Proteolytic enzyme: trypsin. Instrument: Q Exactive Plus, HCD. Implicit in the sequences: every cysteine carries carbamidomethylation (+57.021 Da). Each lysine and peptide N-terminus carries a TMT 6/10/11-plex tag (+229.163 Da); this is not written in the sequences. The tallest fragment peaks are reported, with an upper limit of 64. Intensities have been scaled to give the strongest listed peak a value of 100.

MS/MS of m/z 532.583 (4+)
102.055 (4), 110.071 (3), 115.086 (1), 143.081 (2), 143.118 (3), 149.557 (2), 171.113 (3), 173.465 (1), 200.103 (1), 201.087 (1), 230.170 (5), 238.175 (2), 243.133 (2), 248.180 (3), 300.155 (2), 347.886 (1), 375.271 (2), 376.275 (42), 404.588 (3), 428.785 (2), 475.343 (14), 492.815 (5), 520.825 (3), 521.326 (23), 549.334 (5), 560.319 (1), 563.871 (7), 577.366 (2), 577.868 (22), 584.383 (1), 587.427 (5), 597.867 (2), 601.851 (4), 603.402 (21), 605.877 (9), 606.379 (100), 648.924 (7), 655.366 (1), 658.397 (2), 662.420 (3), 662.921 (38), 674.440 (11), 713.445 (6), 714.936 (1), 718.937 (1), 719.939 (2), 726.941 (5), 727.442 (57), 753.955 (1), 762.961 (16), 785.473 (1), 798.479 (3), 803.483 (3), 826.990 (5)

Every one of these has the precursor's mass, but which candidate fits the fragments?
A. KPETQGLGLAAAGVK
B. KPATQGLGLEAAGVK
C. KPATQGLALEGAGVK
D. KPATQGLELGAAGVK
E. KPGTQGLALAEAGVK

Candidate B, KPATQGLGLEAAGVK.

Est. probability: 99%
Ion assignments:
ion	m/z
Imm-E	102.055
int AA-CO	115.086
int AA	143.081
int GL-CO	143.118
int GL	171.113
int AAG	200.103
int EA	201.087
cleaved tag	230.170
y_2^2	238.175
int LE	243.133
int GLE	300.155
y_1	376.275
b_4^2	428.785
y_2	475.343
b_5^2	492.815
b_6^2	521.326
b_7^2	577.868
b_1	587.427
b_8-NH3^2	597.867
y_4	603.402
b_8^2	606.379
b_9^2	662.921
y_5	674.440
b_10^2	727.442
b_11-H2O^2	753.955
b_11^2	762.961
y_6-H2O	785.473
b_12^2	798.479
y_6	803.483
b_13^2	826.990